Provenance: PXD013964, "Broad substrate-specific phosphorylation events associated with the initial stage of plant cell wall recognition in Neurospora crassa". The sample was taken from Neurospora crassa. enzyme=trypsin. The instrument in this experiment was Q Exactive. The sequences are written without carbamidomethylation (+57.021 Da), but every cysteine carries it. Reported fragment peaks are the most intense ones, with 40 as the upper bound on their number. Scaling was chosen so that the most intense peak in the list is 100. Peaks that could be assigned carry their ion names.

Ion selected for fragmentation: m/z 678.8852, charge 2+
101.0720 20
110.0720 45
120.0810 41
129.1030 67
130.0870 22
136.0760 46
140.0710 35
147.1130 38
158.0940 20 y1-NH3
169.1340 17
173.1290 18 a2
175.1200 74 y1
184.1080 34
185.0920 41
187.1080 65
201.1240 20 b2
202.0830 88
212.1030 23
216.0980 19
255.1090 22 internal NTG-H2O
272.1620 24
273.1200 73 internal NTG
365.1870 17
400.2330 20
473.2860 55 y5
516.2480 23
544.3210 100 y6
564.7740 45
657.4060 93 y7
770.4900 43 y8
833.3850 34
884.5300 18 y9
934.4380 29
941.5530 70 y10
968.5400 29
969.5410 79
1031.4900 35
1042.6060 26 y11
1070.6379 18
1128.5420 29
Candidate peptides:
1) LSNTGNLLAGAVAR (prob. 99%)
Calculated mass: 1355.7521 Da
Cleavages seen: 9 of 13
From protein: Mitochondrial glycine transporter (mic-13, Q96U08)
Species: Neurospora crassa
Measured neutral mass: 1355.756 Da
Order not shown by the fragments: L1-S2, G10-A13